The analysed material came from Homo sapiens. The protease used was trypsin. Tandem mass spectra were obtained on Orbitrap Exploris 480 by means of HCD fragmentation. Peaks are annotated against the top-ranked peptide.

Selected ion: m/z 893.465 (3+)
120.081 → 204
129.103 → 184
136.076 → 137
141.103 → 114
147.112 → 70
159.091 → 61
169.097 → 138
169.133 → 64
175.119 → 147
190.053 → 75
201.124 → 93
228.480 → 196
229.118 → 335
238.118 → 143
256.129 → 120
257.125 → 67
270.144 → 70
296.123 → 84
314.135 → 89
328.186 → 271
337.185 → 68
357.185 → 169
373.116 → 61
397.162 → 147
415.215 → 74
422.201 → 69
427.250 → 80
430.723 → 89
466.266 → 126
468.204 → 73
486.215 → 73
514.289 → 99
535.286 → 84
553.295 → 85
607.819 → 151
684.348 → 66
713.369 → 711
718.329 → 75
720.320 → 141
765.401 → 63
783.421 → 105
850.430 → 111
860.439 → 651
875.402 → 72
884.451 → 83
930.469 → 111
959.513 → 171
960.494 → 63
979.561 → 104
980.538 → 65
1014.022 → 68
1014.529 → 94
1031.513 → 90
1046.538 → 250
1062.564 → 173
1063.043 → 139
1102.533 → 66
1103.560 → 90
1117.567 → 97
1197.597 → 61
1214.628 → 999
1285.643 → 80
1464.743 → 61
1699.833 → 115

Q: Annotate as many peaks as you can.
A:
175.119  y1 +R
713.369  y7
357.185  y7^2+
860.439  y8 +F
430.723  y8^2+
959.513  y9 +V
1046.538  y10 +S
1117.567  y11 +A
1214.628  y12 +P
607.819  y12^2+
1285.643  y13 +A
1699.833  y17
850.430  y17^2+
229.118  b2 +VE
328.186  b3 +V
427.250  b4 +V
514.289  b5 +S
783.421  b8 +PAT
979.561  b10 +PV
1464.743  b15
1197.597  y12-NH3
765.401  b8-H2O
201.124  a2
141.103  internal PA-CO
169.097  internal PA
238.118  internal SPA-H2O
256.129  internal SPA
270.144  internal PAT
296.123  internal PSE-H2O
314.135  internal PSE
415.215  internal EVVS
466.266  internal PATPV
486.215  internal PSETA
120.081  F immonium

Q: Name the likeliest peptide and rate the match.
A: VEVVSPATPVPSETAPASVFPQNGAAR - 99%